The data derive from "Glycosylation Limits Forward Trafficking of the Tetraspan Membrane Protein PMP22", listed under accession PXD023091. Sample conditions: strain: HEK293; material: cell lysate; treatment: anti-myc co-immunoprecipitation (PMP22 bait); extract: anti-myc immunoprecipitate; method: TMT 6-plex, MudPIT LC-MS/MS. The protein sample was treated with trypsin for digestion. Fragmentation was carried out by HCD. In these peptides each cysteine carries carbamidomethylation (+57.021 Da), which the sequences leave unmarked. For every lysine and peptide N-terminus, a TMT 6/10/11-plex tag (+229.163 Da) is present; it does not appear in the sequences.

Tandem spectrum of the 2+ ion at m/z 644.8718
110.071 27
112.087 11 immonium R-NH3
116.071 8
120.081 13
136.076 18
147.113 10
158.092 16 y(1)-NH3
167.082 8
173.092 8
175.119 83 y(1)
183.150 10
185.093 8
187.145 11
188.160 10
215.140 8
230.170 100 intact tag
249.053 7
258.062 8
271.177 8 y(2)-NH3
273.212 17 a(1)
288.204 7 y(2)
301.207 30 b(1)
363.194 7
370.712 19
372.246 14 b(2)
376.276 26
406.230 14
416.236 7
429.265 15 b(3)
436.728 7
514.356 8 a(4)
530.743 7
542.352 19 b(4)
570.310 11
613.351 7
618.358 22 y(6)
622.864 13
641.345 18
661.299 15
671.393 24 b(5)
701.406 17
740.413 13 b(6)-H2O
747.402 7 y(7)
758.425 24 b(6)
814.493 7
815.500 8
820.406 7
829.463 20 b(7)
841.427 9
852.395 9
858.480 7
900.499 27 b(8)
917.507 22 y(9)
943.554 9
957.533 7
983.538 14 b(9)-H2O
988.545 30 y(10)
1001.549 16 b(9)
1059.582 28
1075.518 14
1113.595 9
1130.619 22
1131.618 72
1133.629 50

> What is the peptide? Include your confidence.
AAGLESAATIR
Estimated confidence: 99%
Other possibilities: none found

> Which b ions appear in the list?
b1, b2, b3, b4, b5, b6, b7, b8 and b9.

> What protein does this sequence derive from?
E3 ubiquitin-protein ligase HERC2 (HERC2, O95714), residues 2948 to 2958.